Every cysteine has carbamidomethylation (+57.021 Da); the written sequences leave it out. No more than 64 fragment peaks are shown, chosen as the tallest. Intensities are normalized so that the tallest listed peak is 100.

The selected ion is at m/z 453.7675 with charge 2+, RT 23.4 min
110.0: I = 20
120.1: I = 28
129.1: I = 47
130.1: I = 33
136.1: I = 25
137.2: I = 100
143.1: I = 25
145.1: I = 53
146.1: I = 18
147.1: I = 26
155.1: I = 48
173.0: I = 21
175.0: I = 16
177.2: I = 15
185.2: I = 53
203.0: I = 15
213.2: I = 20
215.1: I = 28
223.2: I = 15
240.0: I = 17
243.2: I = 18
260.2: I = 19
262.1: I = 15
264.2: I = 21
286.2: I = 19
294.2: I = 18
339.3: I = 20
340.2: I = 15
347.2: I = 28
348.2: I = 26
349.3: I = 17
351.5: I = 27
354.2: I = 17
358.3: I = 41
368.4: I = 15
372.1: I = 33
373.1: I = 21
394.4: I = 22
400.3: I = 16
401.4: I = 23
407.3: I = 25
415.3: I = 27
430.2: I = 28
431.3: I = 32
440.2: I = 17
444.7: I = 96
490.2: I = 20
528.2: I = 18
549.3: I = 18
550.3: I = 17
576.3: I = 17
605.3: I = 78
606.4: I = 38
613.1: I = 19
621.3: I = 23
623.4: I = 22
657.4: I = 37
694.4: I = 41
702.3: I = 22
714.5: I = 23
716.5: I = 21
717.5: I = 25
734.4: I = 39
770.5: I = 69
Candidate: K[+8.0142]LEELMK[+8.0142] (90%) or K[+8.0142]IEELMK[+8.0142] (5%)
Modifications: a heavy SILAC label on K1 and a heavy SILAC label on K7; Calculated monoisotopic mass: 905.5227 Da; Precursor error: -2.5 ppm; Observed mass: 905.520 Da
Peaks accounted for, taking the likeliest candidate:
- y1-18, 137.2
- prec-18^2+, 444.7
- y6, 770.5
- y1, 155.1
- b6-18, 734.4
- y5, 657.4
- b5, 621.3
- b4-18, 490.2
- y2, 286.2
- y4, 528.2

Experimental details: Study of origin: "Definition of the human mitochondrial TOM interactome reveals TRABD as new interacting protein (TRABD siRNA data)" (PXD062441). The sample was sourced from Homo sapiens. Recorded for this sample: strain: HEK293 Flp-In T-REx; material: whole cell lysate; medium: SILAC DMEM high glucose with 10% dialyzed FBS; time: 72 h after siRNA transfection; silac mix: TRABD siRNA versus non-targeting siRNA. Peptides were produced with trypsin as the protease. The instrument was Orbitrap Ascend, and the fragmentation method was HCD. Fragment masses are of low resolution, good to about 0.5 m/z.